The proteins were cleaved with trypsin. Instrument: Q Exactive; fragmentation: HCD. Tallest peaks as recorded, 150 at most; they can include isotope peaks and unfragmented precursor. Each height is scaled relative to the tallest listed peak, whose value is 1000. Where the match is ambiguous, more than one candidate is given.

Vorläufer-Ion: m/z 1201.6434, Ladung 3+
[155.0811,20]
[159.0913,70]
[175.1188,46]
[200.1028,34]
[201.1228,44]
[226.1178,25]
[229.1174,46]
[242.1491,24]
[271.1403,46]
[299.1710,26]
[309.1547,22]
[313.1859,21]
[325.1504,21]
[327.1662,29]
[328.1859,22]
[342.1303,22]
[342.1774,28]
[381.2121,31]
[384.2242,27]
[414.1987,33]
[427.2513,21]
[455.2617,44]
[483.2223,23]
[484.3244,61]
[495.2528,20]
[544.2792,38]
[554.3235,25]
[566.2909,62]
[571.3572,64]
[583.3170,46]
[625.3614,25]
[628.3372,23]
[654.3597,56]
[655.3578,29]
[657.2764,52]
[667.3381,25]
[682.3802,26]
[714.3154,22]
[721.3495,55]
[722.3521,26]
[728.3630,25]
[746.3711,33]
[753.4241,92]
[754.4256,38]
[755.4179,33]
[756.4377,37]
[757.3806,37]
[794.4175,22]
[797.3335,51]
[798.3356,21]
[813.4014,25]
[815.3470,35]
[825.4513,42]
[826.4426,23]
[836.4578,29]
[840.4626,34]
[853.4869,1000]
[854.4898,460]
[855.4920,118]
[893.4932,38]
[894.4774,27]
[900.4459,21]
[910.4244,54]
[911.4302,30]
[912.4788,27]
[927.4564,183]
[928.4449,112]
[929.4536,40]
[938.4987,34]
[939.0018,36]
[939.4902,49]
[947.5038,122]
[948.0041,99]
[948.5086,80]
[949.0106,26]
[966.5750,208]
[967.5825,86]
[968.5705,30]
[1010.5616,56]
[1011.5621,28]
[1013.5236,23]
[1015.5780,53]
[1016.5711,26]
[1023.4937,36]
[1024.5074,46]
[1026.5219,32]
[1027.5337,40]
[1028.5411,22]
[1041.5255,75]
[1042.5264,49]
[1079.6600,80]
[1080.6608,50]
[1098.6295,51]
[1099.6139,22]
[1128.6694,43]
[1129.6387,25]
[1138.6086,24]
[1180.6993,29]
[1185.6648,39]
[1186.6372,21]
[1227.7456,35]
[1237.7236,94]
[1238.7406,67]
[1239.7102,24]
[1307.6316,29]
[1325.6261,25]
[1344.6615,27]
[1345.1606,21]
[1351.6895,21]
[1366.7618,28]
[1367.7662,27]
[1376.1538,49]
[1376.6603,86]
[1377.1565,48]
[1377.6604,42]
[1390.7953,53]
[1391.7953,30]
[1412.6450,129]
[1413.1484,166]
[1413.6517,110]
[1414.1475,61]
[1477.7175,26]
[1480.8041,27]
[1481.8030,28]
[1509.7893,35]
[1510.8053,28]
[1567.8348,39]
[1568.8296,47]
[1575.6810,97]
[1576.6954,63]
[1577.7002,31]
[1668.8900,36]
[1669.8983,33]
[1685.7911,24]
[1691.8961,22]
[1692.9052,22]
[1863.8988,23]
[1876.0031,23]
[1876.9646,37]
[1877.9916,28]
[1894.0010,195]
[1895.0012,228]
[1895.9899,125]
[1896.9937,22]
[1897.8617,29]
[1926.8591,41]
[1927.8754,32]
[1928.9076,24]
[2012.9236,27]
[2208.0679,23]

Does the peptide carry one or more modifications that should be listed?
None to report.

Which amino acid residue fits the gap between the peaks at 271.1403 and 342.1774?
Observed 71.0371, residue mass 71.0371, matched to alanine (A).

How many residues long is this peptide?
37 residues in total.

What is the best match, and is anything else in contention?
AQAALQAVSAVQSGNLSLPGATSNEGTLLPGQSPVLR (99%)

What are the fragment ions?
175.12 y1, 484.32 y4, 571.36 y5, 756.44 y7, 853.49 y8, 427.25 y8²⁺, 966.58 y9, 1079.66 y10, 1180.70 y11, 1237.72 y12, 1366.76 y13, 1480.80 y14, 1567.83 y15, 1668.89 y16, 1894.00 y19, 947.50 y19²⁺, 200.10 b2, 271.14 b3, 342.18 b4, 455.26 b5, 583.32 b6, 654.36 b7, 753.42 b8, 840.46 b9, 1010.56 b11, 1138.61 b12, 1509.79 b16, 554.32 y5-NH3, 682.38 y6-NH3, 836.46 y8-NH3, 826.44 y16-NH3²⁺, 1876.00 y19-H2O, 1876.96 y19-NH3, 938.50 y19-H2O²⁺, 325.15 b4-NH3, 566.29 b6-NH3, 893.49 b10-H2O, 894.48 b10-NH3, 1691.90 b18-H2O, 1481.80 a16, 155.08 PG internal, 201.12 LS internal, 226.12 PGA internal, 242.15 LQ internal, 299.17 QAV internal, 313.19 ALQ internal, 327.17 PGAT internal, 384.22 QAAL internal, 414.20 PGATS internal, 655.36 b7 iso1, 754.43 b8 iso1, 854.49 y8 iso1, 855.49 y8 iso2, 939.00 y19-H2O²⁺ iso1, 948.00 y19²⁺ iso1, 948.51 y19²⁺ iso2, 949.01 y19²⁺ iso3, 967.58 y9 iso1, 1011.56 b11 iso1, 1080.66 y10 iso1, 1367.77 y13 iso1, 1510.81 b16 iso1, 1568.83 y15 iso1, 1669.90 y16 iso1, 1692.91 b18-H2O iso1, 1895.00 y19 iso1, 1895.99 y19 iso2, 1896.99 y19 iso3

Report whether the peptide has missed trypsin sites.
None were missed.

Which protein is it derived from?
Polypyrimidine tract-binding protein 3 (Ptbp3, Q9Z118), residues 118 to 154; the same sequence is also encoded elsewhere (other genes: 1).